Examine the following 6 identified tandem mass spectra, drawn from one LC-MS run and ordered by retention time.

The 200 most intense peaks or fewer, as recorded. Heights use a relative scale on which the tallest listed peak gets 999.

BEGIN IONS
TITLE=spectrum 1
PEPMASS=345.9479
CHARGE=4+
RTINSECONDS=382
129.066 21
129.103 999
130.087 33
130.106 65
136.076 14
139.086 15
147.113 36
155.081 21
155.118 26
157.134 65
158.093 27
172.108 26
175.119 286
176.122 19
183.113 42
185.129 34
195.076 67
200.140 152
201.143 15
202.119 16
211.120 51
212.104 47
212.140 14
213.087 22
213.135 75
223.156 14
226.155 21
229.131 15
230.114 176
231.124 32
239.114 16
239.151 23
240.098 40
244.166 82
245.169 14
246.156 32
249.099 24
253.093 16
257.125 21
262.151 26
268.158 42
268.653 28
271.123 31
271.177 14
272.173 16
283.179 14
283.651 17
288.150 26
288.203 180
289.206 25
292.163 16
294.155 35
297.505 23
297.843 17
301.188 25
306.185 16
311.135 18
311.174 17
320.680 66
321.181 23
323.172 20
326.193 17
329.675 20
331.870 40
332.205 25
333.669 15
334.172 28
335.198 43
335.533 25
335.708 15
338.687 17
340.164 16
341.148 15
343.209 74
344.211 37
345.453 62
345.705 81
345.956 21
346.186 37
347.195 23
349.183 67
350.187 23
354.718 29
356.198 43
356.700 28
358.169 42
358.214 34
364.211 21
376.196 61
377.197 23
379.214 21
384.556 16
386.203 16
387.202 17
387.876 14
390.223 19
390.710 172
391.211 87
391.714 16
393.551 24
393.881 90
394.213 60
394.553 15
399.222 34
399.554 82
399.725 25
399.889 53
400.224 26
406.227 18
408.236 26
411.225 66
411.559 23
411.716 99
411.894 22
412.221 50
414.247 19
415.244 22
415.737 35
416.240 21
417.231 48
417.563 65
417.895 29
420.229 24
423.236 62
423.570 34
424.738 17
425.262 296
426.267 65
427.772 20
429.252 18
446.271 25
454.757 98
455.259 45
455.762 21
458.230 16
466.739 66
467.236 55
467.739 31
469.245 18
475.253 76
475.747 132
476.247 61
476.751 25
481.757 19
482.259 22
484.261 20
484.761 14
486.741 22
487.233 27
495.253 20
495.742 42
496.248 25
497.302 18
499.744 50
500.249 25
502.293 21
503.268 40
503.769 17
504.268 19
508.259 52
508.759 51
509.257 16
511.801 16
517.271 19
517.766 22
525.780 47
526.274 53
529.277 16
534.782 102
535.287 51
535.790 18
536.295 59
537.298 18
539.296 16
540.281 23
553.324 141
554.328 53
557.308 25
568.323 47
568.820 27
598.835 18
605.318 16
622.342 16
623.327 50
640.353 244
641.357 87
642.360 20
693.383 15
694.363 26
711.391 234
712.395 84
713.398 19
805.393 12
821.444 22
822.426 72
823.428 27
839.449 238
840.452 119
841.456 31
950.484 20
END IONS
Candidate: LAKTQQASQHIR, almost certain
Protein match: La-related protein 7 (Larp7, Q05CL8)
Location: 554-565
Neutral mass: 1379.762 Da
Order not fixed by the main ion series: none
Fragment assignments: y1 at 175.119, y2 at 288.203, y3 at 425.262, y3++ at 213.135, y4 at 553.324, y5 at 640.353, y5++ at 320.680, y6 at 711.391, y6++ at 356.198, y7 at 839.449, y7++ at 420.229, y8++ at 484.261, y8+++ at 323.172, y9++ at 534.782, y10++ at 598.835, y10+++ at 399.554, y11+++ at 423.236, b2 at 185.129, y1-NH3 at 158.093, y2-NH3 at 271.177, y3-NH3 at 408.236, y4-NH3 at 536.295, y4-NH3++ at 268.653, y5-H2O at 622.342, y5-NH3 at 623.327, y6-H2O at 693.383, y6-NH3 at 694.363, y7-H2O at 821.444, y7-NH3 at 822.426, y7-H2O++ at 411.225, y7-NH3++ at 411.716, y8-NH3 at 950.484, y8-H2O++ at 475.253, y8-NH3++ at 475.747, y9-H2O++ at 525.780, a2 at 157.134, internal AK at 200.140, internal TQ-CO at 202.119, internal TQ-H2O at 212.104, internal QQ-CO at 229.131, internal TQ at 230.114, internal QQ at 257.125, internal AKT-H2O at 283.179, internal AKT at 301.188, y1 iso1 at 176.122, internal AK iso1 at 201.143, y2 iso1 at 289.206, y5++ iso1 at 321.181, y6++ iso1 at 356.700, y10+++ iso1 at 399.889, y10+++ iso2 at 400.224, y7-NH3++ iso1 at 412.221, y11+++ iso1 at 423.570, y3 iso1 at 426.267, y8-NH3++ iso1 at 476.247, y8-NH3++ iso2 at 476.751, y8++ iso1 at 484.761, y9++ iso1 at 535.287, y9++ iso2 at 535.790, y4-NH3 iso1 at 537.298, y4 iso1 at 554.328, y5 iso1 at 641.357, y5 iso2 at 642.360, y6 iso1 at 712.395, y6 iso2 at 713.398, y7-NH3 iso1 at 823.428, y7 iso1 at 840.452, y7 iso2 at 841.456

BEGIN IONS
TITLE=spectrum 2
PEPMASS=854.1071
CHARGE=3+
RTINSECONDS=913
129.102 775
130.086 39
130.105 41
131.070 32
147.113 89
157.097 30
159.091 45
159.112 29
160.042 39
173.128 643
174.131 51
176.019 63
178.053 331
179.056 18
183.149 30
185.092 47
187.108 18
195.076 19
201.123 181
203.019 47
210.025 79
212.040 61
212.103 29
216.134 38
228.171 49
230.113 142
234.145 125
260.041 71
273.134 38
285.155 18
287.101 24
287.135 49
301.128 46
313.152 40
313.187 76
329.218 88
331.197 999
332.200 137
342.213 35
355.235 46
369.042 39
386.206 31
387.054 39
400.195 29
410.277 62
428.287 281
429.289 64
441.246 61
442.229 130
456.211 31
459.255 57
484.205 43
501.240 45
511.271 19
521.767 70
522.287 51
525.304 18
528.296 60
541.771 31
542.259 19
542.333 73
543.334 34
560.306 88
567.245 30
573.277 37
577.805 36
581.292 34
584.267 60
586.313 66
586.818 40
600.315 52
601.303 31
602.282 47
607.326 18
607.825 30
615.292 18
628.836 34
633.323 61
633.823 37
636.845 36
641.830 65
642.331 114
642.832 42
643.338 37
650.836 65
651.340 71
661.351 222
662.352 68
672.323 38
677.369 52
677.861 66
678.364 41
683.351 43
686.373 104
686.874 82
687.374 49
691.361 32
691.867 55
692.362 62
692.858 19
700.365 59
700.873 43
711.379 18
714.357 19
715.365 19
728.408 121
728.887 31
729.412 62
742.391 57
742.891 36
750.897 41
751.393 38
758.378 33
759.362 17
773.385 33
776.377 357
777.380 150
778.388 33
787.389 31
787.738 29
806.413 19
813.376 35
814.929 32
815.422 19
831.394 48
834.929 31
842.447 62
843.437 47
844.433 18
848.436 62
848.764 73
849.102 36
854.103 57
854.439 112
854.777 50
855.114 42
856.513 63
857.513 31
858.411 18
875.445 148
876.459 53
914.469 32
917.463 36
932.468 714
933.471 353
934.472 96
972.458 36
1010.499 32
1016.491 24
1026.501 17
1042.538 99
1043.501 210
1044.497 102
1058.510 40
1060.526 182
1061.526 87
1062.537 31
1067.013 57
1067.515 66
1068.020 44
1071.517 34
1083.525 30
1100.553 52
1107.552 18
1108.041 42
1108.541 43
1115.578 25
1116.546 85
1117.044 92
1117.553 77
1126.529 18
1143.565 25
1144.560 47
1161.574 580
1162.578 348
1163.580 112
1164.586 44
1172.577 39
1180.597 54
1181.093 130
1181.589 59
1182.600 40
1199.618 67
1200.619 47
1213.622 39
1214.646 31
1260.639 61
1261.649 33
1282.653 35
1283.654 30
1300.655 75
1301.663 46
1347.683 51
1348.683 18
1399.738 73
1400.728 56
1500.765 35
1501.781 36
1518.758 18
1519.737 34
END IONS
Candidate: TVKVNWKADGNSVTQGVDTTQPSK, almost certain
Neutral mass: 2559.299 Da
Order not fixed by the main ion series: T1-V2, K7-N11
Fragment assignments: y1 at 147.113, y2 at 234.145, y3 at 331.197, y4 at 459.255, y5 at 560.306, y6 at 661.351, y7 at 776.377, y8 at 875.445, y9 at 932.468, y10 at 1060.526, y11 at 1161.574, y11++ at 581.292, y12 at 1260.639, y13 at 1347.683, y20++ at 1067.013, y21++ at 1116.546, y22++ at 1180.597, b2 at 201.123, b3 at 329.218, b4 at 428.287, b5 at 542.333, b6 at 728.408, b11 at 1213.622, b11++ at 607.326, b12 at 1300.655, b12++ at 650.836, b13 at 1399.738, b13++ at 700.365, b14++ at 750.897, b15++ at 814.929, b16++ at 843.437, y1-H2O at 129.102, y1-NH3 at 130.086, y2-H2O at 216.134, y3-H2O at 313.187, y3-H2O++ at 157.097, y4-H2O at 441.246, y4-NH3 at 442.229, y10-NH3 at 1043.501, y11-H2O at 1143.565, y20-NH3++ at 1058.510, y21-H2O++ at 1107.552, y21-NH3++ at 1108.041, b4-H2O at 410.277, b5-NH3 at 525.304, b6-NH3 at 711.379, b12-H2O at 1282.653, b12-H2O++ at 641.830, b13-H2O++ at 691.361, b15-NH3++ at 806.413, a2 at 173.128, p-NH3+++ at 848.436, p+++ at 854.103, internal SV-CO at 159.112, internal PS at 185.092, internal SV at 187.108, internal TQ-H2O at 212.103, internal VK at 228.171, internal TQ at 230.113, internal NW-CO at 273.134, internal QGV at 285.155, internal TQG at 287.135, internal NW at 301.128, internal QPS at 313.152, internal KVN at 342.213, internal VTQG at 386.206, internal VNW at 400.195, internal KVNW at 528.296, immonium W at 159.091, y1-H2O iso1 at 130.105, a2 iso1 at 174.131, y3 iso1 at 332.200, b4 iso1 at 429.289, b5 iso1 at 543.334, b12++ iso1 at 651.340, y6 iso1 at 662.352, b13++ iso1 at 700.873, b6 iso1 at 729.412, b14++ iso1 at 751.393, y7 iso1 at 777.380, y7 iso2 at 778.388, p-NH3+++ iso1 at 848.764, p-NH3+++ iso2 at 849.102, p+++ iso1 at 854.439, p+++ iso2 at 854.777, p+++ iso3 at 855.114, y9 iso1 at 933.471, y9 iso2 at 934.472, y10-NH3 iso1 at 1044.497, y10 iso1 at 1061.526, y10 iso2 at 1062.537, y20++ iso1 at 1067.515, y20++ iso2 at 1068.020, y21-NH3++ iso1 at 1108.541, y21++ iso1 at 1117.044, y21++ iso2 at 1117.553, y11 iso1 at 1162.578, y11 iso2 at 1163.580, y11 iso3 at 1164.586, y22++ iso1 at 1181.093, y22++ iso2 at 1181.589, y12 iso1 at 1261.649, b12-H2O iso1 at 1283.654, b12 iso1 at 1301.663, y13 iso1 at 1348.683

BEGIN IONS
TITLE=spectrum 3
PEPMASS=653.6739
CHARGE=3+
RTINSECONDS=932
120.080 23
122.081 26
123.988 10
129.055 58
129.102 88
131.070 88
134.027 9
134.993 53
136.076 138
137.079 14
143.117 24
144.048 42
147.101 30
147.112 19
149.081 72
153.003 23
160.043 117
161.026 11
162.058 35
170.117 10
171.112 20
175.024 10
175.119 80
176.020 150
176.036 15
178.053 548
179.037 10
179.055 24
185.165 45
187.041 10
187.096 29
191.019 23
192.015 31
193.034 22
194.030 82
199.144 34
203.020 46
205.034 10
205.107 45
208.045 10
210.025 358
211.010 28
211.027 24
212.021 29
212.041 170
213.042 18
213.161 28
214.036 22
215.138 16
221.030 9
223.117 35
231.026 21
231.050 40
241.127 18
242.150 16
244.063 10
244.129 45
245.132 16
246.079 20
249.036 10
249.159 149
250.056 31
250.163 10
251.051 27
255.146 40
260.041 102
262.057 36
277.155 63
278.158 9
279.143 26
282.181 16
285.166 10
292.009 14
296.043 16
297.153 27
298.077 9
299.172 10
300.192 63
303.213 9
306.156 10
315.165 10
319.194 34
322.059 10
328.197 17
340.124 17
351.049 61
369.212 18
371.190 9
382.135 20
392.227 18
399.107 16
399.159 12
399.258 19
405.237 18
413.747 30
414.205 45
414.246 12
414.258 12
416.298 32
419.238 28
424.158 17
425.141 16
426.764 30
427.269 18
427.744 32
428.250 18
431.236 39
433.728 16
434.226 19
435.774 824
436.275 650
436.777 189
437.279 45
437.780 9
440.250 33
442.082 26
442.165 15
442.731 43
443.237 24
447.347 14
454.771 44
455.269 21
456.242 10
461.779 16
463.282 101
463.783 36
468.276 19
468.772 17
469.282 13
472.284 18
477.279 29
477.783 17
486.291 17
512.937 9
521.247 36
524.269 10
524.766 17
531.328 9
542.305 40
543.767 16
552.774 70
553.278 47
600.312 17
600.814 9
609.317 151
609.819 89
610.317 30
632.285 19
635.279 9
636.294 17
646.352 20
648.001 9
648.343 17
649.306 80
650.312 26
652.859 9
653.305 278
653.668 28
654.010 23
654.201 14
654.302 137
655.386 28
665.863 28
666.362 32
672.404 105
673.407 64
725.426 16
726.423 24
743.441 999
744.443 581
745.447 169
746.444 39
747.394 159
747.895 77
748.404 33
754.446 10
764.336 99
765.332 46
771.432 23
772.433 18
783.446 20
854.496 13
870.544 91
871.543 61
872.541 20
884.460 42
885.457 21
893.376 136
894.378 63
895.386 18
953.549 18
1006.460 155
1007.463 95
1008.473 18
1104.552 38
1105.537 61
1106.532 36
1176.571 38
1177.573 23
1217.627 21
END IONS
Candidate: RQEKIQAVLEDQSQMR, highly likely
Protein match: Telomerase-binding protein EST1A (Smg6, P61406)
Location: 1221-1236
Neutral mass: 1958.000 Da
Order not fixed by the main ion series: R1-Q2, S13-Q14
Fragment assignments: y1 at 175.119, y2 at 306.156, y4 at 521.247, y5 at 649.306, y6 at 764.336, y7 at 893.376, y8 at 1006.460, y9 at 1105.537, y10 at 1176.571, b2 at 285.166, b3 at 414.205, b4 at 542.305, b5 at 655.386, b5++ at 328.197, b6 at 783.446, b6++ at 392.227, b7 at 854.496, b7++ at 427.744, b8 at 953.549, b8++ at 477.279, y5-NH3 at 632.285, b5-H2O++ at 319.194, b7-NH3++ at 419.238, b8-H2O++ at 468.276, b8-NH3++ at 468.772, p-NH3+++ at 648.001, b7++ iso1 at 428.250, b8++ iso1 at 477.783, y5 iso1 at 650.312, y7 iso1 at 894.378, y7 iso2 at 895.386, y8 iso1 at 1007.463, y8 iso2 at 1008.473, y9 iso1 at 1106.532, y10 iso1 at 1177.573

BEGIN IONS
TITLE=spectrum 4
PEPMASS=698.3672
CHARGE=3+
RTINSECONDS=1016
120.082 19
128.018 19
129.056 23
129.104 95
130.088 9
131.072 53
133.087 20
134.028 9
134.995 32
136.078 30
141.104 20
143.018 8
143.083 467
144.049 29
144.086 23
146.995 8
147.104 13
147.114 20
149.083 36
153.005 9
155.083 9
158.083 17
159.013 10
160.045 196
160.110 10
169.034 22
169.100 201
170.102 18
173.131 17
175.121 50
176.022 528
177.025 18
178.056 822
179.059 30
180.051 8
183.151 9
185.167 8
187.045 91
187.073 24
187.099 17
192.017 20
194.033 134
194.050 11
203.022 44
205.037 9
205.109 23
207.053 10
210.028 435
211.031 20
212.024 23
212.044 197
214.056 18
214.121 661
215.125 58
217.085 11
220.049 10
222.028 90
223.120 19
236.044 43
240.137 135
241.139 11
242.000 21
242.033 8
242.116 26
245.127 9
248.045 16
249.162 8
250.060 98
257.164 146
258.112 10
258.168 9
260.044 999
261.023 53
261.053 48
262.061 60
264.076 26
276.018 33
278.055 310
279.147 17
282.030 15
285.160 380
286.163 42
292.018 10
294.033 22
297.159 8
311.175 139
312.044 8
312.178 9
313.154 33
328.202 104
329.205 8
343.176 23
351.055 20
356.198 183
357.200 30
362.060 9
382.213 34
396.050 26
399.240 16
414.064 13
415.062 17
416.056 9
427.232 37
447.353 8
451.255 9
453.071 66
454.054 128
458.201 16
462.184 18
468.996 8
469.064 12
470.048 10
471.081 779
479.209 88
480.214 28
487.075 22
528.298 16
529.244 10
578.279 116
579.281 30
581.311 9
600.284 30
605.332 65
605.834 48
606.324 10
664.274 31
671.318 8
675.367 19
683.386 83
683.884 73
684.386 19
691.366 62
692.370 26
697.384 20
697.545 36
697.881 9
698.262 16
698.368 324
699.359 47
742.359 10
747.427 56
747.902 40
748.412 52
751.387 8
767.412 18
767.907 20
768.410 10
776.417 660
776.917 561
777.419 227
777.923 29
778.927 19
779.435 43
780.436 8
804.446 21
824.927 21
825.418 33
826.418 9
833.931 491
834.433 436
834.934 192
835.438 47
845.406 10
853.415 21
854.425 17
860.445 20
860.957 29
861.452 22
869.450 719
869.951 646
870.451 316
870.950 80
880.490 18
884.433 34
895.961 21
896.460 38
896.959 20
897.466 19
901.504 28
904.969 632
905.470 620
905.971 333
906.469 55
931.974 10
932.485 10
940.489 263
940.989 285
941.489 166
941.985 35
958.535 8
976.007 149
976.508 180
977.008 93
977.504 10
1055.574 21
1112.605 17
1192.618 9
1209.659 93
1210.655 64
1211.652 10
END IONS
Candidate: AAAAAADGERPGPGPLLVGC(cam)SR, highly likely
Protein match: FMR1 autosomal homolog 2 (Fxr2, A0A991EKZ2)
Location: 6-27
Neutral mass: 2092.080 Da
Order not fixed by the main ion series: G19-S21
Fragment assignments: y1 at 175.121, y4 at 479.209, y5 at 578.279, y6 at 691.366, y7 at 804.446, y8 at 901.504, y8++ at 451.255, y9 at 958.535, y10 at 1055.574, y10++ at 528.298, y11 at 1112.605, y12 at 1209.659, y12++ at 605.332, y13++ at 683.386, y14++ at 747.902, y15++ at 776.417, y16++ at 833.931, y17++ at 869.450, y18++ at 904.969, y19++ at 940.489, y20++ at 976.007, b2 at 143.083, b3 at 214.121, b4 at 285.160, b5 at 356.198, b6 at 427.232, b10 at 884.433, y2-NH3 at 245.127, y4-NH3 at 462.184, y15-H2O++ at 767.412, y15-NH3++ at 767.907, y16-H2O++ at 824.927, y16-NH3++ at 825.418, y17-H2O++ at 860.445, y18-H2O++ at 895.961, y18-NH3++ at 896.460, y19-NH3++ at 931.974, a4 at 257.164, a5 at 328.202, a6 at 399.240, p+++ at 698.368, internal PG at 155.083, internal AD at 187.073, internal AAD at 258.112, internal GER at 343.176, b2 iso1 at 144.086, b3 iso1 at 215.125, a4 iso1 at 258.168, b4 iso1 at 286.163, a5 iso1 at 329.205, b5 iso1 at 357.200, y4 iso1 at 480.214, y5 iso1 at 579.281, y12++ iso1 at 605.834, y13++ iso1 at 683.884, y13++ iso2 at 684.386, y6 iso1 at 692.370, y15-NH3++ iso1 at 768.410, y15++ iso1 at 776.917, y15++ iso2 at 777.419, y15++ iso3 at 777.923, y16++ iso1 at 834.433, y16++ iso2 at 834.934, y16++ iso3 at 835.438, y17++ iso1 at 869.951, y17++ iso2 at 870.451, y17++ iso3 at 870.950, y18-NH3++ iso1 at 896.959, y18-NH3++ iso2 at 897.466, y18++ iso1 at 905.470, y18++ iso2 at 905.971, y18++ iso3 at 906.469, y19++ iso1 at 940.989, y19++ iso2 at 941.489, y19++ iso3 at 941.985, y20++ iso1 at 976.508, y20++ iso2 at 977.008, y20++ iso3 at 977.504, y12 iso1 at 1210.655, y12 iso2 at 1211.652

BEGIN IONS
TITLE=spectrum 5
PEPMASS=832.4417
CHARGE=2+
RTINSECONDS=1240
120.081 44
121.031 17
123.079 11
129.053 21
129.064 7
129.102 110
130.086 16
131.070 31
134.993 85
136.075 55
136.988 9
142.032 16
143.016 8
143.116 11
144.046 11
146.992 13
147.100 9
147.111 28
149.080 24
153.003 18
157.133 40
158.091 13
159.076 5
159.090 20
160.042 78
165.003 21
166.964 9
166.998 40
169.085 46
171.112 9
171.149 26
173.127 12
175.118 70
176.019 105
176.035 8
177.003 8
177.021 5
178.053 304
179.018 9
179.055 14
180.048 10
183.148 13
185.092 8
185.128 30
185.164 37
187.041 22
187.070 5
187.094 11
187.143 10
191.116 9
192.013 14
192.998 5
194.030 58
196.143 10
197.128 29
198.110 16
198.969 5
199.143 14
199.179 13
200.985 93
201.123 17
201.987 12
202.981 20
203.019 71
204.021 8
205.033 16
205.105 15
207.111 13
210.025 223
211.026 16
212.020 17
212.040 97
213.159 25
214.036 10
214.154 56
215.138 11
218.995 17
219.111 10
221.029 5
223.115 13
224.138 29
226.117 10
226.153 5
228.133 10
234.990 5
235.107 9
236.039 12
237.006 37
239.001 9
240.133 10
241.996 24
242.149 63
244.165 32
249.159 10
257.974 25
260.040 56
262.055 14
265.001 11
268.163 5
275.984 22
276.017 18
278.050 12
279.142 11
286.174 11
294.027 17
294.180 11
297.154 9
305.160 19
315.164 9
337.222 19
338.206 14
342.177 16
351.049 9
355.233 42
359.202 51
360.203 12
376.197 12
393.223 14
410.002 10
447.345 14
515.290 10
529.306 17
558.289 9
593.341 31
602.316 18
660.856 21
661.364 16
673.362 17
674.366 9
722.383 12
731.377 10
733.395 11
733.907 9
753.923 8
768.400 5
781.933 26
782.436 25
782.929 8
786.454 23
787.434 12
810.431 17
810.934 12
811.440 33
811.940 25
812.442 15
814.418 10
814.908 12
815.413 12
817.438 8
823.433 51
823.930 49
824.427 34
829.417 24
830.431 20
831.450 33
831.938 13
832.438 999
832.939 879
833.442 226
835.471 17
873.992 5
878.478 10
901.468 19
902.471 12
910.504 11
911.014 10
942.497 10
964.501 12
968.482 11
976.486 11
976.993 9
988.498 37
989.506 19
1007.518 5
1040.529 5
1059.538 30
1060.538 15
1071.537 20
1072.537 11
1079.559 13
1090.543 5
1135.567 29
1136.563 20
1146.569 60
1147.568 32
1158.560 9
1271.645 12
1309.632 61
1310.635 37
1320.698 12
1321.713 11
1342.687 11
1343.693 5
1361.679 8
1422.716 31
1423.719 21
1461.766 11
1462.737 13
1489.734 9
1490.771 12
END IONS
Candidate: ALTSRGNELESIAFR, highly likely
Protein match: Telomerase-binding protein EST1A (Smg6, P61406)
Location: 1326-1340
Neutral mass: 1662.869 Da
Order not fixed by the main ion series: A1-L2, S4-R5, G6-N7
Fragment assignments: y1 at 175.118, y3 at 393.223, y5 at 593.341, y6 at 722.383, y7 at 835.471, y8 at 964.501, y10 at 1135.567, b2 at 185.128, b3 at 286.174, b5 at 529.306, b8 at 829.417, b9 at 942.497, b10 at 1071.537, b11 at 1158.560, b12 at 1271.645, b13 at 1342.687, b14 at 1489.734, y1-NH3 at 158.091, y2-NH3 at 305.160, y3-NH3 at 376.197, y7-H2O at 817.438, y12-NH3 at 1361.679, y13-H2O at 1461.766, y13-NH3 at 1462.737, y13-H2O++ at 731.377, b3-H2O at 268.163, b7-NH3++ at 342.177, a2 at 157.133, p-H2O++ at 823.433, p++ at 832.438, immonium F at 120.081, p-H2O++ iso1 at 823.930, p-H2O++ iso2 at 824.427, p++ iso1 at 832.939, p++ iso2 at 833.442, b10 iso1 at 1072.537, y10 iso1 at 1136.563, b13 iso1 at 1343.693

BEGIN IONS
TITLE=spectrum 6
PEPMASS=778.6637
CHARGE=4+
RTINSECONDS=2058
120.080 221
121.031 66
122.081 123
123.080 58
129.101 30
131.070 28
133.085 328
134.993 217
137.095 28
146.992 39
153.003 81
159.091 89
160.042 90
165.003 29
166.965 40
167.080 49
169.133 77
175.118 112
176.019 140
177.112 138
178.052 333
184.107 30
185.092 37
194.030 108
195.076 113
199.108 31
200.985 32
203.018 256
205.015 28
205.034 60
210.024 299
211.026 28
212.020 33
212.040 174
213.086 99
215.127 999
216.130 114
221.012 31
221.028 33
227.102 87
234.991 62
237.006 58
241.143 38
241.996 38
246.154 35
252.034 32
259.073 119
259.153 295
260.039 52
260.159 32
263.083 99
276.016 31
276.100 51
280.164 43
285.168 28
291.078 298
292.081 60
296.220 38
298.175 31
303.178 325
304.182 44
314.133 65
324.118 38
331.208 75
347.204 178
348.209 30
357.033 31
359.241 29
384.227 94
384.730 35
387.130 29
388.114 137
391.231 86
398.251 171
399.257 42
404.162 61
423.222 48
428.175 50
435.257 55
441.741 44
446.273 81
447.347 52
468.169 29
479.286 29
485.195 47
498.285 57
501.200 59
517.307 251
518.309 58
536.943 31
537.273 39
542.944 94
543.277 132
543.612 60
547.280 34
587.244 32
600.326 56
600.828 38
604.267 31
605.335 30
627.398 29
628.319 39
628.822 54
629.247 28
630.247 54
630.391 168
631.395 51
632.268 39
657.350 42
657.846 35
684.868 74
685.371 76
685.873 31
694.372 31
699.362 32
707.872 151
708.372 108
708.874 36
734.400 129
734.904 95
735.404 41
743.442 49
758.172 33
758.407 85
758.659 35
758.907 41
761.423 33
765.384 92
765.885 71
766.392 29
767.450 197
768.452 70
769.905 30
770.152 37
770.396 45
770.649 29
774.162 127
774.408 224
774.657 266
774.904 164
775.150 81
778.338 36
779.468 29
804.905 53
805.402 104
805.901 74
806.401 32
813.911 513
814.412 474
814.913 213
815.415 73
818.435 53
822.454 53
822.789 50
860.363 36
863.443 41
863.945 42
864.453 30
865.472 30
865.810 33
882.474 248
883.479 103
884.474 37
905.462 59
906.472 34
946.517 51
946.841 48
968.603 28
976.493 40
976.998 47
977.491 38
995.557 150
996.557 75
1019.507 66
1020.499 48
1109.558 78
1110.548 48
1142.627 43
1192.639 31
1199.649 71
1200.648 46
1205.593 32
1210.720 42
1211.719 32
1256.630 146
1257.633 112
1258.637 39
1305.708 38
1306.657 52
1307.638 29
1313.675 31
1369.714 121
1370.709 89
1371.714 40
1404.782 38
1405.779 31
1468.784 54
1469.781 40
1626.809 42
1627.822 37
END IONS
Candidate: QM(ox)ELEIRPLFLVPDTNGFIDHLASLAR, almost certain
Protein match: Telomerase-binding protein EST1A (Smg6, P61406)
Location: 1237-1263
Neutral mass: 3110.626 Da
Order not fixed by the main ion series: Q1-M2, E3-L4, I6-L11
Fragment assignments: y1 at 175.118, y2 at 246.154, y3 at 359.241, y4 at 446.273, y5 at 517.307, y6 at 630.391, y7 at 767.450, y7++ at 384.227, y8 at 882.474, y8++ at 441.741, y9 at 995.557, y9++ at 498.285, y10 at 1142.627, y11 at 1199.649, y11++ at 600.326, y12 at 1313.675, y12++ at 657.350, y13++ at 707.872, y14++ at 765.384, y15 at 1626.809, y15++ at 813.911, y15+++ at 542.944, y16++ at 863.443, y22+++ at 822.454, y23+++ at 865.472, b2 at 276.100, y4-NH3++ at 215.127, y13-NH3++ at 699.362, y15-H2O++ at 804.905, y15-NH3++ at 805.402, b2-NH3 at 259.073, b3-H2O at 387.130, b3-NH3 at 388.114, b4-NH3 at 501.200, b5-NH3 at 630.247, b9-NH3 at 1109.558, b10-NH3 at 1256.630, b10-H2O++ at 628.319, b10-NH3++ at 628.822, b11-NH3 at 1369.714, b11-H2O++ at 684.868, b12-NH3 at 1468.784, b12-H2O++ at 734.400, b17-H2O++ at 976.493, p-H2O++++ at 774.162, p-NH3++++ at 774.408, internal PD-CO at 185.092, internal PD at 213.086, internal PDT at 314.133, internal PDTN at 428.175, internal PDTNG at 485.195, internal PDTNGF at 632.268, immonium F at 120.080, y7++ iso1 at 384.730, y5 iso1 at 518.309, y15+++ iso1 at 543.277, y15+++ iso2 at 543.612, y11++ iso1 at 600.828, y6 iso1 at 631.395, y12++ iso1 at 657.846, b11-H2O++ iso1 at 685.371, b11-H2O++ iso2 at 685.873, y13++ iso1 at 708.372, y13++ iso2 at 708.874, b12-H2O++ iso1 at 734.904, b12-H2O++ iso2 at 735.404, y14++ iso1 at 765.885, y14++ iso2 at 766.392, y7 iso1 at 768.452, p-NH3++++ iso1 at 774.657, p-NH3++++ iso2 at 774.904, p-NH3++++ iso3 at 775.150, y15-NH3++ iso1 at 805.901, y15-NH3++ iso2 at 806.401, y15++ iso1 at 814.412, y15++ iso2 at 814.913, y15++ iso3 at 815.415, y22+++ iso1 at 822.789, y16++ iso1 at 863.945, y16++ iso2 at 864.453, y23+++ iso1 at 865.810, y8 iso1 at 883.479, b17-H2O++ iso1 at 976.998, b17-H2O++ iso2 at 977.491, y9 iso1 at 996.557, y11 iso1 at 1200.648, b10-NH3 iso1 at 1257.633, b10-NH3 iso2 at 1258.637, b11-NH3 iso1 at 1370.709, b11-NH3 iso2 at 1371.714, b12-NH3 iso1 at 1469.781, y15 iso1 at 1627.822

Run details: Sample: Mus musculus. Adult mouse testis lysate in nondenaturing buffer; IP with anti-SMG6, anti-SMG7 or rabbit IgG on Dynabeads Protein G; washed; nanoLC (C18, 30 min gradient) Orbitrap MS with HCD data-dependent acquisition. The digesting enzyme was trypsin. The instrument in this experiment was LTQ Orbitrap Elite; ions were fragmented by HCD.